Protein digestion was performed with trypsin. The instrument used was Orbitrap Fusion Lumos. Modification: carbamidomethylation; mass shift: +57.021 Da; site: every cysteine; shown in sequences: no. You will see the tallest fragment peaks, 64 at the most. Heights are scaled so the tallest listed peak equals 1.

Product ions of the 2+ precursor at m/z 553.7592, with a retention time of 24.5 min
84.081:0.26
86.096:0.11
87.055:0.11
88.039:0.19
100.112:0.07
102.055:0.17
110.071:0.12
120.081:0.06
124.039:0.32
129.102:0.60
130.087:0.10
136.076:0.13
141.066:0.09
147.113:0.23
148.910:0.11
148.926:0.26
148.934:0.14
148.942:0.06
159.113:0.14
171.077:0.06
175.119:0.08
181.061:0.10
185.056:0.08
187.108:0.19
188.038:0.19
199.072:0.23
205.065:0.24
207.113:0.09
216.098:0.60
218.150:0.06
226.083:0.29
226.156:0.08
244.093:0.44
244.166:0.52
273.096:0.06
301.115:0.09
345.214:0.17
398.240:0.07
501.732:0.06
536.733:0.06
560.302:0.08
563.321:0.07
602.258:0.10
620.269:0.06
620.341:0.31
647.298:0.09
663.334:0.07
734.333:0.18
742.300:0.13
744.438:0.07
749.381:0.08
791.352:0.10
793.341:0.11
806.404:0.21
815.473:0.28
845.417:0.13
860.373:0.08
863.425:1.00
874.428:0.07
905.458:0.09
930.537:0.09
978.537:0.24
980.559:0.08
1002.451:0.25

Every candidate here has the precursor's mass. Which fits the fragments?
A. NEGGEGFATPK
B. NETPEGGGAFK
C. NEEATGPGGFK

Pick A, NEGGEGFATPK. A count of matched b and y ions gives 10 for A, 4 for B and 4 for C.

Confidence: 99%
Peak labels:
- 863.425: y9
- 129.102: y1-H2O
- 216.098: a2
- 244.166: y2
- 244.093: b2
- 620.341: y6
- 226.083: b2-H2O
- 84.081: immonium K-NH3
- 147.113: y1
- 806.404: y8
- 345.214: y3
- 102.055: immonium E
- 845.417: y9-H2O
- 87.055: a1
- 130.087: y1-NH3
- 301.115: b3
- 749.381: y7
- 226.156: y2-H2O
- 563.321: y5
- 398.240: y4-H2O
- 120.081: immonium F